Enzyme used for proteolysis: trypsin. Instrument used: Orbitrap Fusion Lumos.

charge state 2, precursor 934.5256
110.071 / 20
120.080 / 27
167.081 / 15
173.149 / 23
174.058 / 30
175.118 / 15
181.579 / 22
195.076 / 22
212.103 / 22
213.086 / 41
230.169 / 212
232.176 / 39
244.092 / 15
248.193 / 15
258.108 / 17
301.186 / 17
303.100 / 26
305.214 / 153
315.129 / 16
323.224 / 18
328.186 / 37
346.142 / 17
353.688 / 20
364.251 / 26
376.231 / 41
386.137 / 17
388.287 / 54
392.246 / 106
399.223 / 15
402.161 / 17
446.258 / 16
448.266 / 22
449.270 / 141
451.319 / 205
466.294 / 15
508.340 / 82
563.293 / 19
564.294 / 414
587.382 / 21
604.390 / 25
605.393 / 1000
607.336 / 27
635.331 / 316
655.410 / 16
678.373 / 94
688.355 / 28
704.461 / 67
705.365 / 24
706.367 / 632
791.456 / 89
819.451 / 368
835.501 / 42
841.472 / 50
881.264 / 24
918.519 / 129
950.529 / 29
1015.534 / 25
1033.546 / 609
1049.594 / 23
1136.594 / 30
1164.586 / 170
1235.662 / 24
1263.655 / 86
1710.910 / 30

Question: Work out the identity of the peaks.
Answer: 605.393 (y3), 706.367 (b5), 1033.546 (b8), 564.294 (b3), 819.451 (b6), 635.331 (b4), 451.319 (y1), 1164.586 (b9), 305.214 (whole tag), 449.270 (b2), 918.519 (b7), 392.246 (b1), 678.373 (a5), 791.456 (a6), 1263.655 (b10), 508.340 (y2), 704.461 (y4), 835.501 (y5), 328.186 (internal IVD), 1136.594 (a9), 950.529 (y6), 688.355 (b5-H2O), 607.336 (a4), 364.251 (a1), 1015.534 (b8-H2O), 1235.662 (a10), 1049.594 (y7), 587.382 (y3-H2O), 258.108 (internal DAA), 346.142 (internal VDM), 315.129 (internal GDAA), 244.092 (internal GDA), 399.223 (internal AIVD)

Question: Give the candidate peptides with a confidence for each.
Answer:
* [TMTpro]-SGDAAIVDMVPGK[TMTpro]: 99%

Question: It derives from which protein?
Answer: Elongation factor 1-alpha 1 (Eef1a1, P10126), residues 396 to 408.

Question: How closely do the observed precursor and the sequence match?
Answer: Calculated m/z: 934.5258; error: -0.2 ppm.

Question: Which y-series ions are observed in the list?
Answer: y1, y2, y3, y4, y5, y6 and y7.

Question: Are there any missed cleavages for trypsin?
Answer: None present.